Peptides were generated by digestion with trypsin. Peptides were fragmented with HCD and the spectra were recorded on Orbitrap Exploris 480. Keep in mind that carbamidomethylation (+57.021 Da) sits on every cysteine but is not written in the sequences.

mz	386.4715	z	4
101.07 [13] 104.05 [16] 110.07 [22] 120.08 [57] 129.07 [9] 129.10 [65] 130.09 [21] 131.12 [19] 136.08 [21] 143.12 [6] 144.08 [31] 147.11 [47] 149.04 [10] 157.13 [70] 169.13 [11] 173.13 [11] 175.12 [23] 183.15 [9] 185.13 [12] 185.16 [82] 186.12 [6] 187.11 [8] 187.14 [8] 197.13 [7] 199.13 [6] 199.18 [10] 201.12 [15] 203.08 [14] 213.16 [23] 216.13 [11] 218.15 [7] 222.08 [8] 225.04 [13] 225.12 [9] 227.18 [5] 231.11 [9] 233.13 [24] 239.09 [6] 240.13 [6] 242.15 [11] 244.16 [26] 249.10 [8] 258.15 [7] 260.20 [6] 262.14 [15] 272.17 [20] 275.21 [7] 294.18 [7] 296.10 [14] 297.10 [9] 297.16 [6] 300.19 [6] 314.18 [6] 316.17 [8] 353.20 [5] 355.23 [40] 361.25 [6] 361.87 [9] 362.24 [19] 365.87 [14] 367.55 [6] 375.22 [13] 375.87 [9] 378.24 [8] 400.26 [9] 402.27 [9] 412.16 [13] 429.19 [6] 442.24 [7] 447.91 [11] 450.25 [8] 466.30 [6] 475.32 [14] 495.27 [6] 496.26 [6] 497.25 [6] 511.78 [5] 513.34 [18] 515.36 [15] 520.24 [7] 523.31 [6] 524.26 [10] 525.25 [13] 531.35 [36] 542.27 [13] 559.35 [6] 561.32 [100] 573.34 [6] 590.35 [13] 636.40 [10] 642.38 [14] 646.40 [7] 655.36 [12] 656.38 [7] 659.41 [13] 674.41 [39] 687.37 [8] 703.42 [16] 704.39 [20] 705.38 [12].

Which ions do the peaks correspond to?
y(1) at 147.11 | y(2) at 275.21 | y(3) at 362.24 | y(4) at 475.32 | y(5) at 590.35 | y(6) at 704.39 | b(4) at 450.25 | y(1)-H2O at 129.10 | y(1)-NH3 at 130.09 | y(6)-NH3 at 687.37 | a(2) at 157.13 | immonium Q at 101.07 | immonium H at 110.07 | immonium Y at 136.08

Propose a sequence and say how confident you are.
AIQHYLLNDLSKK
Posterior probability: 0.99

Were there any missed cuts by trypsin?
The count is 1, after K12.

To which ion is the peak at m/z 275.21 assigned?
m/z 275.21 is identified as y(2), representing the last 2 residues (KK), charge 1+.